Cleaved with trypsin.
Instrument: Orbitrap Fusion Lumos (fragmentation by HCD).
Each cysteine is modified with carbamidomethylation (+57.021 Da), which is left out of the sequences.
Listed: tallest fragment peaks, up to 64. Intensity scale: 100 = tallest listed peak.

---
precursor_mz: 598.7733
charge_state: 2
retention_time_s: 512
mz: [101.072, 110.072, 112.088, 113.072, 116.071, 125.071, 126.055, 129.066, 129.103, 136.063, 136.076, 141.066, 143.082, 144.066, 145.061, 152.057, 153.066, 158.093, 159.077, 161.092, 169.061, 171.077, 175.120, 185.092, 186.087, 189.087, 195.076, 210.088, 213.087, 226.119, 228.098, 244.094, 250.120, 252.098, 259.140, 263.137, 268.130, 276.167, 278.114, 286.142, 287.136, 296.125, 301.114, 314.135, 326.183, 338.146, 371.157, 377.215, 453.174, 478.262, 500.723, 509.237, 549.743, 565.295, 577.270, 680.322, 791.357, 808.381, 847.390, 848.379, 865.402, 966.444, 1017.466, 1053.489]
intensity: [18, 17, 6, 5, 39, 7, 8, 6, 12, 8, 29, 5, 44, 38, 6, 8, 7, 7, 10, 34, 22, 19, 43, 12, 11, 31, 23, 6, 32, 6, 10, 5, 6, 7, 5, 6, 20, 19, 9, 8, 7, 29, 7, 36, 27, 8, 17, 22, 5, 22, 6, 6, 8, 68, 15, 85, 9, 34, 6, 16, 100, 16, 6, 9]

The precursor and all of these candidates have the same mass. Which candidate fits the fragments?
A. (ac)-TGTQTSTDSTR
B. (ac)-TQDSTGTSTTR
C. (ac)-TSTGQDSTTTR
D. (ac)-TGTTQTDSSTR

Answer C: (ac)-TSTGQDSTTTR. Ion matches (b and y): 4 for A, 6 for B, 11 for C and 4 for D.

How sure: very high
Assignments: {"175.120": "y1", "276.167": "y2", "377.215": "y3", "478.262": "y4", "565.295": "y5", "680.322": "y6", "808.381": "y7", "865.402": "y8", "966.444": "y9", "1053.489": "y10", "144.066": "b1", "158.093": "y1-NH3", "259.140": "y2-NH3", "791.357": "y7-NH3", "847.390": "y8-H2O", "848.379": "y8-NH3", "213.087": "b2-H2O", "314.135": "b3-H2O", "371.157": "b4-H2O", "116.071": "a1", "141.066": "int(TG-H2O)", "159.077": "int(TG)", "161.092": "int(ST-CO)", "171.077": "int(ST-H2O)", "186.087": "int(GQ)", "189.087": "int(ST)", "244.094": "int(QD)", "287.136": "int(TGQ)", "301.114": "int(GQD)", "101.072": "imm(Q)", "112.088": "imm(R-NH3)"}